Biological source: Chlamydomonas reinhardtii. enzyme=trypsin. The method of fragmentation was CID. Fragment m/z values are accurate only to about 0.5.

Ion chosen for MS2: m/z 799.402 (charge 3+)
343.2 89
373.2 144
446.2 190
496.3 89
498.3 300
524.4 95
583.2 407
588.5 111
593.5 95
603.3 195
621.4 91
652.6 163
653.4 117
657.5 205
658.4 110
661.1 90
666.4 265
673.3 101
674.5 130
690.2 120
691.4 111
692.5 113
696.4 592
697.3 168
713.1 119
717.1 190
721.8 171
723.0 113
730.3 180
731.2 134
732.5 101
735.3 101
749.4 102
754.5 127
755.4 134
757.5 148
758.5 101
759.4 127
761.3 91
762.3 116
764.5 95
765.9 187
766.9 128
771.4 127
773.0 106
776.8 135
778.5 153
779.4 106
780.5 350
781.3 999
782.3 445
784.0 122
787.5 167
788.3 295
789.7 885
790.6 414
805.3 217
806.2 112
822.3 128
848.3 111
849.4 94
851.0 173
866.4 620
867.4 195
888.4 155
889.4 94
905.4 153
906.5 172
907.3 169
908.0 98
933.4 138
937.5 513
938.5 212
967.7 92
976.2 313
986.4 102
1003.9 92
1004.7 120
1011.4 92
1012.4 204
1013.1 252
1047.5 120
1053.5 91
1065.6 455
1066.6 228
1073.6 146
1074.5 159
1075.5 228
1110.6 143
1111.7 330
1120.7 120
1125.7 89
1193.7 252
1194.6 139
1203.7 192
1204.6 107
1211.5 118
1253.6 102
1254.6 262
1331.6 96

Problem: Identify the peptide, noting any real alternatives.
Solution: RTDTESDKAAQQQAAVLHAAER (prob. 99%)

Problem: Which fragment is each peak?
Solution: y4+ at 446.2; y5+ at 583.2; y6+ at 696.4; y8+ at 866.4; y9+ at 937.5; y10+ at 1065.6; y11+ at 1193.7; y21++ at 1120.7; b3+ at 373.2; b5+ at 603.3; b6+ at 690.2; b7+ at 805.3; b8+ at 933.4; b10+ at 1075.5; b12+ at 1331.6; b12++ at 666.4; b13++ at 730.3; b14++ at 765.9; b16++ at 851.0; b18++ at 976.2; b21++ at 1111.7; b7-NH3+ at 788.3; b9-H2O+ at 986.4; a8+ at 905.4; y6+ 13C at 697.3; b7+ 13C at 806.2; y8+ 13C at 867.4; y9+ 13C at 938.5; y10+ 13C at 1066.6; y11+ 13C at 1194.6

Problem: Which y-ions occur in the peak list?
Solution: y4, y5, y6, y8, y9, y10, y11 and y21.

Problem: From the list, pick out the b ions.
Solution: b3, b5, b6, b7, b8, b10, b12, b13, b14, b16, b18 and b21.